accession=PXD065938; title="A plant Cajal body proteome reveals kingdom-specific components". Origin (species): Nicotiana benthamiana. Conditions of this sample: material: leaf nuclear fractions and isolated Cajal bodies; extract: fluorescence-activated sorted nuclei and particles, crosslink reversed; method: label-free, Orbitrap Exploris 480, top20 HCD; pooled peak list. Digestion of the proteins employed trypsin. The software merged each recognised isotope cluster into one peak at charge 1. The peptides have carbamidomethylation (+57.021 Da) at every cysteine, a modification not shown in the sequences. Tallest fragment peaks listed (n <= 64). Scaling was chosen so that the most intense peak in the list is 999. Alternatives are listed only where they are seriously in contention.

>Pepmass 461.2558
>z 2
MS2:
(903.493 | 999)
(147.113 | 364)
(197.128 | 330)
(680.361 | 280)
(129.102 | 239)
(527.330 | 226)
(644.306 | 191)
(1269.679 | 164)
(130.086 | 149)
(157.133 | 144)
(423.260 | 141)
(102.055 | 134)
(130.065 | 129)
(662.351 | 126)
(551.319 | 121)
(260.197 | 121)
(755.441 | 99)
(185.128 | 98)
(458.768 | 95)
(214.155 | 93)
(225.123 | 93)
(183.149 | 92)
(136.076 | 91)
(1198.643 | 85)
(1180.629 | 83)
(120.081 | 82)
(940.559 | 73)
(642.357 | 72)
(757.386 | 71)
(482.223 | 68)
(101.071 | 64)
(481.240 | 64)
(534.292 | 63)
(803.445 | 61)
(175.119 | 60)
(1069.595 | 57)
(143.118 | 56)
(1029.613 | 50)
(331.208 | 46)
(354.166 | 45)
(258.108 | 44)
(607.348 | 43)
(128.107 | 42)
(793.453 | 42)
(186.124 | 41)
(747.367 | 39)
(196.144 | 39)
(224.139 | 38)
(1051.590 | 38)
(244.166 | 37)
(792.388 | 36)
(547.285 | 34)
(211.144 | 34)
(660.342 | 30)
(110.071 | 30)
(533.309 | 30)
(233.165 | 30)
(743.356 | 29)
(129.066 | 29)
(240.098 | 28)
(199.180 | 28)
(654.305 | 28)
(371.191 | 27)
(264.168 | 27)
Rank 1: QLEQYLK
Confidence: 99%
Alternative assignments: nothing close
Modified residues: none; Theoretical neutral mass: 920.4967 Da; Precursor mass error: +0.3 ppm; Share of listed intensity explained: 41%
Explained peaks:
  147.113 y1
  680.361 y5
  129.102 y1-H2O
  644.306 b5-H2O
  130.086 y1-NH3
  423.260 y3
  102.055 immonium E
  662.351 y5-H2O
  551.319 y4
  260.197 y2
  214.155 a2
  225.123 b2-NH3
  136.076 immonium Y
  757.386 b6-H2O
  482.223 b4-NH3
  101.071 a1
  481.240 b4-H2O
  534.292 y4-NH3
  354.166 b3-NH3
  224.139 b2-H2O
  533.309 y4-H2O
  371.191 b3